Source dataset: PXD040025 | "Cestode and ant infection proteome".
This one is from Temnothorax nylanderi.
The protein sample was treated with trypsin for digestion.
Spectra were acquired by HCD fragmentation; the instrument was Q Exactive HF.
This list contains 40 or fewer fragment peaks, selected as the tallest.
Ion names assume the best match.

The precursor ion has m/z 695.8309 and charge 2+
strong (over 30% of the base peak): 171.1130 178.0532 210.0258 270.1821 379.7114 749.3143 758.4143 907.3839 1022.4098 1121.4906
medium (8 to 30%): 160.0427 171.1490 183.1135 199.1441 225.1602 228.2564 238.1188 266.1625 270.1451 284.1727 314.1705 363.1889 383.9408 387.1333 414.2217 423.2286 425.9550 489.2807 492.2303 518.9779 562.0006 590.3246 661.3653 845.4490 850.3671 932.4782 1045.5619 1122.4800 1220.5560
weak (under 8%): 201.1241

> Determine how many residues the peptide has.
Residues: 13.

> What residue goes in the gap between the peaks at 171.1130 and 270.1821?
The difference is 99.0691, which corresponds to valine (V), residue mass 99.0684.

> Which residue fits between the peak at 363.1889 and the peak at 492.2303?
The interval measures 129.0414 and matches glutamate (E), residue mass 129.0426.

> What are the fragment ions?
mz,ion
171.11,b2
270.18,b3
314.17,internal-VVD
363.19,y3
387.13,internal-PC[Carbamidomethyl]E
492.23,y4
749.31,y6
850.37,y7
907.38,y8
1022.41,y9
1121.49,y10
1220.56,y11

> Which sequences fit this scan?
1. VAVVDGTPC[Carbamidomethyl]ESEK (99%)

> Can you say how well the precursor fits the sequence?
The m/z should be 695.8296 in theory, so the error is +1.9 ppm.

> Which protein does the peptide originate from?
Papilin isoform X1 (LOC112468935, A0A6J1RH68, Temnothorax curvispinosus), residues 167 to 179; number of other genes with the same peptide: 1.

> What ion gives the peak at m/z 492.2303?
The peak at m/z 492.2303 is assigned to y4, which represents the last 4 residues (ESEK), charge 1+.